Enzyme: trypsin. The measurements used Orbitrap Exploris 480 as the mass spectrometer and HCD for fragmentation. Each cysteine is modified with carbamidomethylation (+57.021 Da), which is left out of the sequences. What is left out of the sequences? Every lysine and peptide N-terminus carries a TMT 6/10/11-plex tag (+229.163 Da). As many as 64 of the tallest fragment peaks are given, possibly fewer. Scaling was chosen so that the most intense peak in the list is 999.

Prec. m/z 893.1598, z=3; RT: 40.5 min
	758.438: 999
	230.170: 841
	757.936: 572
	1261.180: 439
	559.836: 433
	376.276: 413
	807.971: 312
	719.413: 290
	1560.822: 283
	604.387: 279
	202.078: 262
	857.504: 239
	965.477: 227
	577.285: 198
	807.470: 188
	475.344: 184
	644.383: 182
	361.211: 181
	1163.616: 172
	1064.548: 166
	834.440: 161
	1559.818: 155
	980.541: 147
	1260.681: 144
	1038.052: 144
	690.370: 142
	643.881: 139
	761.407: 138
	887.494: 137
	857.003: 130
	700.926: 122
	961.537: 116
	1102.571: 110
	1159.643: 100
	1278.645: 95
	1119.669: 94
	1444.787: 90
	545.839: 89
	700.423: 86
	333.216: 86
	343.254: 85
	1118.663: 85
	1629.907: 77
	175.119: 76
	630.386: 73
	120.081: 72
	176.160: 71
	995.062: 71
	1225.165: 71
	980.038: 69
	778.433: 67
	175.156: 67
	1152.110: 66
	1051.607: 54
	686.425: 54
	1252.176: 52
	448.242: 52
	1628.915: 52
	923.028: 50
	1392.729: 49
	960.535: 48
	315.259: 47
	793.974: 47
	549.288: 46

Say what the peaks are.
230.170 → intact tag
333.216 → a1
361.211 → b1
376.276 → y1
448.242 → b2
475.344 → y2
549.288 → a3
559.836 → b6²⁺
577.285 → b3
604.387 → y3
643.881 → b8²⁺
644.383 → b8²⁺+i
690.370 → b4
700.423 → b9²⁺
700.926 → b9²⁺+i
719.413 → y4
757.936 → b10²⁺
758.438 → b10²⁺+i
761.407 → b5
807.470 → b11²⁺
807.971 → b11²⁺+i
834.440 → y5
857.003 → b12²⁺
857.504 → b12²⁺+i
887.494 → parent-NH3³⁺
965.477 → y6
980.038 → b14²⁺
980.541 → b14²⁺+i
1064.548 → y7
1118.663 → b6
1119.669 → b6+i
1163.616 → y8
1278.645 → y9
1559.818 → y12
1560.822 → y12+i

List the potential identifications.
MSEIAKPALDVVMDDEVK 0.99

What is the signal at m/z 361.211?
That peak, m/z 361.211, is b1: the first residue (M), charge 1+.

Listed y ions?
y1, y2, y3, y4, y5, y6, y7, y8, y9 and y12.

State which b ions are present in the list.
b1, b2, b3, b4, b5, b6, b8, b9, b10, b11, b12 and b14.

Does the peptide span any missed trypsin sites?
Missed sites: 0.